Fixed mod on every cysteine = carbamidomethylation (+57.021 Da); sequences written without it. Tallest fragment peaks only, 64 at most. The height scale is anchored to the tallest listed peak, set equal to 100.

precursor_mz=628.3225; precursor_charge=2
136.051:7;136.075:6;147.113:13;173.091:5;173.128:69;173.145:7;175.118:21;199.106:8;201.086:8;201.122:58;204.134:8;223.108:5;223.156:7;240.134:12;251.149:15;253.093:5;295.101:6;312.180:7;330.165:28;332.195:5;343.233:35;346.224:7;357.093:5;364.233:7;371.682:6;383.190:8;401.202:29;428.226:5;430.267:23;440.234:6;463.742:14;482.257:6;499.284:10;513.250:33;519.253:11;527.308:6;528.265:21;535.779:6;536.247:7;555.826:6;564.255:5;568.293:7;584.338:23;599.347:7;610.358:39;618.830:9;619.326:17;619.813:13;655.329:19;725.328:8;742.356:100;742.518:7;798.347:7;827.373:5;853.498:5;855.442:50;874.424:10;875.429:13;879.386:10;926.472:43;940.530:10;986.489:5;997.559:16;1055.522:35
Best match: SLEALSSQQHR
Reliability: 99%
Theoretical neutral mass: 1254.6317 Da
Mass error: -1.0 ppm
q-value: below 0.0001
Measured neutral mass: 1254.630 Da
Stretches of unproven order: S1-L2
Fragment ions:
m/z 173.091: internal EA-CO
m/z 173.128: a(2)
m/z 175.118: y(1)
m/z 201.086: internal EA
m/z 201.122: b(2)
m/z 312.180: y(2)
m/z 330.165: b(3)
m/z 371.682: y(6)++
m/z 383.190: b(4)-H2O
m/z 401.202: b(4)
m/z 428.226: y(7)++
m/z 440.234: y(3)
m/z 463.742: y(8)++
m/z 519.253: y(9)-H2O++
m/z 528.265: y(9)++
m/z 568.293: y(4)
m/z 619.813: parent-NH3++
m/z 655.329: y(5)
m/z 725.328: y(6)-NH3
m/z 742.356: y(6)
m/z 855.442: y(7)
m/z 926.472: y(8)
m/z 1055.522: y(9)

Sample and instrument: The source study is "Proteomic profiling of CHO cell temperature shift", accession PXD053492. The sample is from Cricetulus griseus. Enzyme used for proteolysis: trypsin. MS/MS on Orbitrap Eclipse, fragmentation by HCD.